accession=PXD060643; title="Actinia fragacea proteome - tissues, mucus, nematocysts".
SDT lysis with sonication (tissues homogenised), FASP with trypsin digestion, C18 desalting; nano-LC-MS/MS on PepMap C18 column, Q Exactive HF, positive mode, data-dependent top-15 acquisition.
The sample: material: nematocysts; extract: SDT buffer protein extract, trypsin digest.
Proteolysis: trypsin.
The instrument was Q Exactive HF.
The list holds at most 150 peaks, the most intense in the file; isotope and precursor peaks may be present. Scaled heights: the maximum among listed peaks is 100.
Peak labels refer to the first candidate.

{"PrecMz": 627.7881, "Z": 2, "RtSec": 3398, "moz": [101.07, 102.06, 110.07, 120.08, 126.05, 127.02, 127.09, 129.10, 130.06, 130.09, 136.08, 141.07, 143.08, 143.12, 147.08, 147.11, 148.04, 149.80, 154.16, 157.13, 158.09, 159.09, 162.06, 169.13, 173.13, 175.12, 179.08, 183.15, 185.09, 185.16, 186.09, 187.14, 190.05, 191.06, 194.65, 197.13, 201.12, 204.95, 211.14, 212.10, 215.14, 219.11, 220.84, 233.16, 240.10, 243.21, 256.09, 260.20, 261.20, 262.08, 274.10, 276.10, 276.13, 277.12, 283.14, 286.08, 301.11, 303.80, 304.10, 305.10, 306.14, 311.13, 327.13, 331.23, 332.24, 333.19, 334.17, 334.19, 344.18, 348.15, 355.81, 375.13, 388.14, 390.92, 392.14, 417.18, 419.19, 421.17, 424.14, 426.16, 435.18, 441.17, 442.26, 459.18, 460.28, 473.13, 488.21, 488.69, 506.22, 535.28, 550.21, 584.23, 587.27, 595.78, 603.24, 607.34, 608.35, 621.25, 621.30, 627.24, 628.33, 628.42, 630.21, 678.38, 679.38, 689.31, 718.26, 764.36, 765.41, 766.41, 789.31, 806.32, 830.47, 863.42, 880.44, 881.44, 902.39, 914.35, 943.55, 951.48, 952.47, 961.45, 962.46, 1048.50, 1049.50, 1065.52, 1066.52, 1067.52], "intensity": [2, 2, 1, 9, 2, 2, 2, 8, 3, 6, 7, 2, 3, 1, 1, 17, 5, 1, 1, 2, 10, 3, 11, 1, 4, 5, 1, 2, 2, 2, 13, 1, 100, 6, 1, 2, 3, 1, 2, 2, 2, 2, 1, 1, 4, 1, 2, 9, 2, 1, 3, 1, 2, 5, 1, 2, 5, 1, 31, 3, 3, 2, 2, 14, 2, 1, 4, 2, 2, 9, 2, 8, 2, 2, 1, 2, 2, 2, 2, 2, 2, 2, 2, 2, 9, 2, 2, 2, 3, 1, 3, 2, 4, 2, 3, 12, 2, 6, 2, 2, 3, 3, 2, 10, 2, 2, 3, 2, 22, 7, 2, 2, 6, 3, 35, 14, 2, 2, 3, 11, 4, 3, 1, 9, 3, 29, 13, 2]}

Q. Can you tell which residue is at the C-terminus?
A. Lysine, i.e. K.

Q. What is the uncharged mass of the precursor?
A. The expression (m/z − 1.00728) × 2 evaluates to 1253.562 Da.

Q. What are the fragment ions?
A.
- y1 +K, 147.11
- y2 +L, 260.20
- y3 +A, 331.23
- y4 +E, 460.28
- y5 +F, 607.34
- y6 +A, 678.38
- y7 +S, 765.41
- y8 +D, 880.44
- y9 +A, 951.48
- y10 +N, 1065.52
- b1 +(ac)-M(ox), 190.05
- b2 +N, 304.10
- b3 +A, 375.13
- y1-H2O, 129.10
- y1-NH3, 130.09
- y4-H2O, 442.26
- y10-NH3, 1048.50
- b2-CH4SO, 240.10
- b2-H2O, 286.08
- b3-CH4SO, 311.13
- b4-CH4SO, 426.16
- b4-NH3, 473.13
- b6-CH4SO, 584.23
- b6-H2O, 630.21
- a1, 162.06
- a2, 276.10
- precursor-CH4SO++, 595.78
- int NA-CO, 158.09
- int NA, 186.09
- int AF, 219.11
- int ADS-H2O, 256.09
- int ADS, 274.10
- int FE, 277.12
- int NAD, 301.11
- int SAF, 306.14
- int AFE, 348.15
- int NADS, 388.14
- int AFEA, 419.19
- int DSAF, 421.17
- int SAFE, 435.18
- imm. E, 102.06
- imm. F, 120.08
- b1 isotope, 191.06
- y2 isotope, 261.20
- b2 isotope, 305.10
- y3 isotope, 332.24
- y5 isotope, 608.35
- y6 isotope, 679.38
- y7 isotope, 766.41
- y8 isotope, 881.44
- y9 isotope, 952.47
- y10-NH3 isotope, 1049.50
- y10 isotope, 1066.52
- y10 2nd isotope, 1067.52

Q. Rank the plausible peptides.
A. (ac)-M(ox)NADSAFEALK
Confidence: very strong